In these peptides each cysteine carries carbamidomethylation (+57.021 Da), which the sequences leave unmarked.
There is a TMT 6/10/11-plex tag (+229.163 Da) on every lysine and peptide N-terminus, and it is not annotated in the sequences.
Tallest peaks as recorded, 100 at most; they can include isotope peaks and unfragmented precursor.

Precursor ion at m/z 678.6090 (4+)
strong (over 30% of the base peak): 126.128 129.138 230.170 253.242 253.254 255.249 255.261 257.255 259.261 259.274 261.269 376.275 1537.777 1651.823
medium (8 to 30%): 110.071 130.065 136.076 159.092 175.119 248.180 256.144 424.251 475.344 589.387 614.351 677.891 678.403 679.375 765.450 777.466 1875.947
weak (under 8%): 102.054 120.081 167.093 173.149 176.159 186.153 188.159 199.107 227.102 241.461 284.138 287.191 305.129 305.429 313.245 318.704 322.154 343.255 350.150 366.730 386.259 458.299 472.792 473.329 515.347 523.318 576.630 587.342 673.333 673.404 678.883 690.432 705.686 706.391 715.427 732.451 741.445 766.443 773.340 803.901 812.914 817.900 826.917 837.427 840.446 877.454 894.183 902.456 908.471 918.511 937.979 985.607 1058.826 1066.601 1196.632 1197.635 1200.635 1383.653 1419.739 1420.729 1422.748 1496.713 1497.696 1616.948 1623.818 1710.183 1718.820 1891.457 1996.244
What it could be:
1) GHVLEIRGESDDNPWSTNVK 0.99
Chemical formula: C112[13C]8H189N31[15N]2O38 | Monoisotopic mass: 2710.4080 Da | Mass error: -0.4 ppm | Matched intensity: 33% | Source protein: Vitellogenin (MGAL_10B083961, A0A8B6F3S5) | Measured neutral mass: 2710.407 Da
Peaks accounted for:
376.275  y1
475.344  y2
589.387  y3
690.432  y4
777.466  y5
287.191  b1
424.251  b2
523.318  b3
318.704  b4++
765.450  b5
1422.748  b11
1537.777  b12
1651.823  b13
673.404  y4-NH3
817.900  b13-NH3++
1623.818  a13
102.054  immonium E
110.071  immonium H
159.092  immonium W
230.170  tag ion
126.128  tag reporter
129.138  tag reporter

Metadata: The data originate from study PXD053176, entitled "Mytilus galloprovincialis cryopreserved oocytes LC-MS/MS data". Sample organism: Mytilus galloprovincialis. Experimental condition: material: oocytes; multiplexed conditions: seawater control, DMSO 1.5 M, ethylene glycol 1.5 M, each cryoprotectant with flash freezing or monitored slow freezing; fraction: 4. Protease used: trypsin. Measurements were performed with LTQ Orbitrap Elite as the instrument.